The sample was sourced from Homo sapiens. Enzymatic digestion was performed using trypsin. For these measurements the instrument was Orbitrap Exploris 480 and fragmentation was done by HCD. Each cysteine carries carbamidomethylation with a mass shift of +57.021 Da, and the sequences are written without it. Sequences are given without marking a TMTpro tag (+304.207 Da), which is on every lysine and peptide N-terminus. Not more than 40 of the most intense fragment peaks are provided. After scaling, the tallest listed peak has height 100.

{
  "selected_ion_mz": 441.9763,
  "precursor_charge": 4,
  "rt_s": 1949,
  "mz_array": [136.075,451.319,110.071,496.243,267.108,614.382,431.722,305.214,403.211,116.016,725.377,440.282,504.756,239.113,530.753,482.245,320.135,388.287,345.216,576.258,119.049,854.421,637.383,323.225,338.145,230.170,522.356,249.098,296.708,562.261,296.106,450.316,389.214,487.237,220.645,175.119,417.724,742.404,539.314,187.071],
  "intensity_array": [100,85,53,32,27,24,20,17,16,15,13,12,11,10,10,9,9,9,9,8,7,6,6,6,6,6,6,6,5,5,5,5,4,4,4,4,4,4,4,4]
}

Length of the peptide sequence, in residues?
Residue count: 9.

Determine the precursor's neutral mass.
The value is 1763.876 Da, the product of (m/z − 1.00728) and 4.

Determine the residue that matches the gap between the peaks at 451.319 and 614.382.
The gap equals 163.063 and corresponds to tyrosine (Y), which has a residue mass of 163.063.

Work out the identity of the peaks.
ion	m/z
y1 +K	451.319
y2 +Y	614.382
b4^2	403.211
b5^2 +G	431.722
b6^2 +E	496.243
b7^2 +C	576.258
b6-H2O^2	487.237
GE internal	187.071
H immonium	110.071
Y immonium	136.075
cleaved tag	305.214

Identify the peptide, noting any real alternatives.
#1 HEAYGECYK, probability 0.98